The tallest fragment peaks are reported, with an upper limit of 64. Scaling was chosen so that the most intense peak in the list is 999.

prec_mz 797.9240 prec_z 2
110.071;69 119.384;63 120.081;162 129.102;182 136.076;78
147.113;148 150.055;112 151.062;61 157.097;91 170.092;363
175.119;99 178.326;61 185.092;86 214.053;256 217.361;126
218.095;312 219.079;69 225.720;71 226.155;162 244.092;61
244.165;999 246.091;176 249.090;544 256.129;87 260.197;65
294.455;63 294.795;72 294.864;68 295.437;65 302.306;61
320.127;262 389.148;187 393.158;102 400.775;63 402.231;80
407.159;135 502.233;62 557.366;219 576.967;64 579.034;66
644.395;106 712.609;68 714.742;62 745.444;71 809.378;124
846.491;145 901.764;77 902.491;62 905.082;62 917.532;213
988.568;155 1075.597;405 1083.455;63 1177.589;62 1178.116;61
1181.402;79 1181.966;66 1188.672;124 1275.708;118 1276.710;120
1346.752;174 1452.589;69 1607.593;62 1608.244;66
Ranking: {"TM[Oxidation]ASLSAATTSPSLLK": "confident, 99%"}
Mods: oxidation on M2; Chemical formula: C67H119N17O25S; Share of listed intensity explained: 42%; Backbone bonds with an ion: 12 of 15; Order not shown by the fragments: T1-M2, P12-L14
Fragment ions: {"b2": 249.09, "y11": 1075.60, "b3": 320.13, "y5": 557.37, "y9": 917.53, "b4-H2O": 389.15, "y1-H2O": 129.10, "y14": 1346.75, "y10": 988.57, "y1": 147.11, "y8": 846.49, "b4": 407.16, "y12": 1188.67, "y13 iso1": 1276.71, "y13": 1275.71, "y6": 644.40, "b3-CH4SO": 256.13, "b2-CH4SO": 185.09, "y7": 745.44, "y2": 260.20, "b5-H2O": 502.23}

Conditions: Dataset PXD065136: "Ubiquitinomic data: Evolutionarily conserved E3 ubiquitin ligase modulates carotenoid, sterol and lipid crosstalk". The sample is from Phaffia rhodozyma. Sample details: strain: CBS 6938; material: cells; time: 12 h culture; extract: K-ε-GG ubiquitin remnant peptide enrichment. Protease used: trypsin. Note that the data were acquired on Q Exactive HF-X with HCD fragmentation.